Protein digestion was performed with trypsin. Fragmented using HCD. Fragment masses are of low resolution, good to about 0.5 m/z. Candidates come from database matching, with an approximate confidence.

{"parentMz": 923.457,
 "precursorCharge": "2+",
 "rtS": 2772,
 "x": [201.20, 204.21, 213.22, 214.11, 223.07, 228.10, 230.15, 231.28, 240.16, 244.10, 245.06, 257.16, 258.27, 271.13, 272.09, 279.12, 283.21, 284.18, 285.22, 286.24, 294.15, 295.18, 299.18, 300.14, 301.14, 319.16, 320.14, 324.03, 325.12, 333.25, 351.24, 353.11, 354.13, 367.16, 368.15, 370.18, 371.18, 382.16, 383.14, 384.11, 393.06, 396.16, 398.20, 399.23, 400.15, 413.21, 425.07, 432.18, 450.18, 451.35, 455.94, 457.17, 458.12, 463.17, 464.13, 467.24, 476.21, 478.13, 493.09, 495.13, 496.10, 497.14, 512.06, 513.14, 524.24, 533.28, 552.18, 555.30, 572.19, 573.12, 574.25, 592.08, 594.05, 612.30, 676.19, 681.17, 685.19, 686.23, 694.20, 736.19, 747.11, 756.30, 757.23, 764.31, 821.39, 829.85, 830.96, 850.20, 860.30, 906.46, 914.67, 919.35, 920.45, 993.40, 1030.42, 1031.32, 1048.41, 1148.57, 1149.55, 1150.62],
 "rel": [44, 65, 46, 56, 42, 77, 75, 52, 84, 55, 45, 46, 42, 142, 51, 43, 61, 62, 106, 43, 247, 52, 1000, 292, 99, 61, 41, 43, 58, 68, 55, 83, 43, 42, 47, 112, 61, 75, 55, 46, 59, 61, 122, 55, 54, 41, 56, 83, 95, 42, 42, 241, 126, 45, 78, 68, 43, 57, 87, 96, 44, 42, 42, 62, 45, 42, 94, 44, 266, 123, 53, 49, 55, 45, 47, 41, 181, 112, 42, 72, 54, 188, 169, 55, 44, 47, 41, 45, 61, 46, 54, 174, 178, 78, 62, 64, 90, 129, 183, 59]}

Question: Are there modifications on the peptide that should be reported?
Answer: No modification to report.

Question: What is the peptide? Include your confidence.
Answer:
* LGQVNGETQYALDYFK | confident

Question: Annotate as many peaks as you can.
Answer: 299.18 = b3, 572.19 = y4, 294.15 = y2, 457.17 = y3, 756.30 = y6, 685.19 = y5, 919.35 = y7, 271.13 = a3, 1148.57 = y9, 573.12 = y4 M+1, 398.20 = b4, 370.18 = a4, 495.13 = b5-NH3, 552.18 = b6-NH3, 1030.42 = y8-NH3, 681.17 = b7-NH3

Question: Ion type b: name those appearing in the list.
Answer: b3 and b4.